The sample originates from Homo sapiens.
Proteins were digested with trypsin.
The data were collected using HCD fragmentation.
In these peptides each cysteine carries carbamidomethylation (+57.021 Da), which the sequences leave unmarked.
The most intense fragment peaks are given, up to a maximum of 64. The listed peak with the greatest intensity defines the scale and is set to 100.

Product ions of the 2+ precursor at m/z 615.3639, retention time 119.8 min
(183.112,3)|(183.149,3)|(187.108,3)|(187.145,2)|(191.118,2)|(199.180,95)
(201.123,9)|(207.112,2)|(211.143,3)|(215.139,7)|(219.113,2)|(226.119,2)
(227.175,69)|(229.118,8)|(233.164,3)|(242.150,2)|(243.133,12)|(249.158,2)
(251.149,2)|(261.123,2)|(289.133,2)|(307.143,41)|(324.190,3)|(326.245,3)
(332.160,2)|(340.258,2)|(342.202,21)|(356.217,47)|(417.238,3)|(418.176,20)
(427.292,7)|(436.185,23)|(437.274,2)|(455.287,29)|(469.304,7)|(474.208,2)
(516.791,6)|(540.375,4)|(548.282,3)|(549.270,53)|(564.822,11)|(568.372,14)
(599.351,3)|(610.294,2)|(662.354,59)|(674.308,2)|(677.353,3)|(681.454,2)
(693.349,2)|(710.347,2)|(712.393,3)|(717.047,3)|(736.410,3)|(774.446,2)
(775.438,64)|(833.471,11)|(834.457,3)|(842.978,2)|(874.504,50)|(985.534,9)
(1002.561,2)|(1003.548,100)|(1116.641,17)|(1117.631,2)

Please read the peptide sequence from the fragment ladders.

The precursor is at m/z 615.3639, its charge is 2+, and its neutral mass is 1228.713 Da.

Reading from the C-terminal end, the y series starts at water plus a proton (19.018):
y2 307.143: +288.125 = possibly C(+57.02) + K (order not shown)
y3 436.185: +129.042 = perhaps E
y4 549.270: +113.085 = L/I
y5 662.354: +113.084 = L/I
y6 775.438: +113.084 = L/I
y7 874.504: +99.066 = V
y8 1003.548: +129.044 = E
y9 1116.641: +113.093 = L/I
MH+ - last y ion: 113.08 = L/I

b series, read from the N-terminus, starting from a proton (1.007):
b2 227.175: +226.168 = perhaps L/I + L/I
b3 356.217: +129.042 = E
b4 455.287: +99.070 = V
b5 568.372: +113.085 = L/I
b6 681.454: +113.082 = L/I

These steps get as far as LLEVLLL[gap 129.042][gap 288.125], leaving the gaps open. Each L may be isoleucine.

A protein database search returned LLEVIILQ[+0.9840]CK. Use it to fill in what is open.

- Q[+0.9840]: calculated 129.043, observed 129.042
- C[+57.0215]K: calculated 288.126, observed 288.125
Calculated mass 1228.710 Da; observed 1228.713 Da.

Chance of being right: 0.99
Fragment ions:
1003.548 → y8
199.180 → a2
227.175 → b2
775.438 → y6
662.354 → y5
549.270 → y4
874.504 → y7
356.217 → b3
307.143 → y2
455.287 → b4
436.185 → y3
342.202 → internal-LEV
418.176 → y3-18
1116.641 → y9
568.372 → b5
243.133 → internal-LE
985.534 → y8-18
201.123 → internal-EV-28
229.118 → internal-EV
427.292 → a4
469.304 → internal-IILQ[+0.9840]
215.139 → internal-LE-28
540.375 → a5
324.190 → internal-LEV-18
326.245 → internal-VII
437.274 → b4-18
340.258 → internal-IIL
289.133 → y2-18
681.454 → b6